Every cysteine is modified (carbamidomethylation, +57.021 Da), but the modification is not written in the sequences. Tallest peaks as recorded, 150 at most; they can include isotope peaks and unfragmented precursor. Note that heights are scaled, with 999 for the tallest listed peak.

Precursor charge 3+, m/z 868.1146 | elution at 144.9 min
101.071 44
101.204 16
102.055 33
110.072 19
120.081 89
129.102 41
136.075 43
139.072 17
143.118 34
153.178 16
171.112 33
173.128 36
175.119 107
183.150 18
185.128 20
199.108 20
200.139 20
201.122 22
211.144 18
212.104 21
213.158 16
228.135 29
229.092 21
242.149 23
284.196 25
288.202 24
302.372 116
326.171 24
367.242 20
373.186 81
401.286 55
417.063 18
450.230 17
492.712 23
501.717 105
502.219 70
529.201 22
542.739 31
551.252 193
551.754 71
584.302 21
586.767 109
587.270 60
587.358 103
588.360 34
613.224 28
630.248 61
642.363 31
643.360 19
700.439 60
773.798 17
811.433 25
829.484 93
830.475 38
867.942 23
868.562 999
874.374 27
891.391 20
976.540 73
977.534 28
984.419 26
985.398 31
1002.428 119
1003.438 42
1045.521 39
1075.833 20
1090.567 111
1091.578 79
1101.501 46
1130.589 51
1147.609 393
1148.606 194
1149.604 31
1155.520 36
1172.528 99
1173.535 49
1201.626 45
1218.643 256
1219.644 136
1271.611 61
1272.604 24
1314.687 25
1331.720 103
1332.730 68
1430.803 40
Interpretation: NNN[Deamidated]GQTPFQVAVIAGNFELGELIR
Estimated confidence: high
Elemental formula: C115H180N32O37 | Error: +1.2 ppm | Residues whose order the peaks leave open: N3-Q5, P7-F8, G20-E21
Assigned peaks: 101.071 is imm. Q, 102.055 is imm. E, 120.081 is imm. F, 143.118 is internal-VA-CO, 171.112 is internal-VA, 175.119 is y1, 185.128 is internal-IA, 199.108 is internal-TP, 200.139 is internal-QV-CO, 213.158 is internal-VI, 228.135 is internal-QV, 229.092 is b2, 242.149 is internal-IAG, 284.196 is internal-AVI, 288.202 is y2, 373.186 is internal-PFQ, 401.286 is y3, 529.201 is b5, 587.358 is y5, 588.360 is y5 iso1, 613.224 is b6-NH3, 630.248 is b6, 642.363 is internal-PFQVAV, 643.360 is internal-PFQVAV iso1, 700.439 is y6, 829.484 is y7, 830.475 is y7 iso1, 874.374 is b8, 976.540 is y8, 977.534 is y8 iso1, 984.419 is b9-H2O, 985.398 is b9-NH3, 1002.428 is b9, 1003.438 is b9 iso1, 1090.567 is y9, 1091.578 is y9 iso1, 1101.501 is b10, 1130.589 is y10-NH3, 1147.609 is y10, 1148.606 is y10 iso1, 1149.604 is y10 iso2, 1155.520 is b11-NH3, 1172.528 is b11, 1173.535 is b11 iso1, 1201.626 is y11-NH3, 1218.643 is y11, 1219.644 is y11 iso1, 1271.611 is b12, 1272.604 is b12 iso1, 1314.687 is y12-NH3, 1331.720 is y12, 1332.730 is y12 iso1, 1430.803 is y13

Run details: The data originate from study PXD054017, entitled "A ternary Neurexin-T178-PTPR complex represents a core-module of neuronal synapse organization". The study's record names Mus musculus and Rattus norvegicus. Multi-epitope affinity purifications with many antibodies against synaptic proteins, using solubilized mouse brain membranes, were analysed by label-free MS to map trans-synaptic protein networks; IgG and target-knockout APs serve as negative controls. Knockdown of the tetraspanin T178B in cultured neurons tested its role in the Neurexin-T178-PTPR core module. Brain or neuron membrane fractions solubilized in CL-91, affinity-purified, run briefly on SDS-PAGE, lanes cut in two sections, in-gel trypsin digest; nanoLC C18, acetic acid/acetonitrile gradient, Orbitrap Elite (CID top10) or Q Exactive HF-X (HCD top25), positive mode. The sample: material: brain membrane fraction; treatment: none (input membranes); method: Q Exactive HF-X, HCD top25. The enzyme used for digestion was trypsin. Acquired with HCD fragmentation.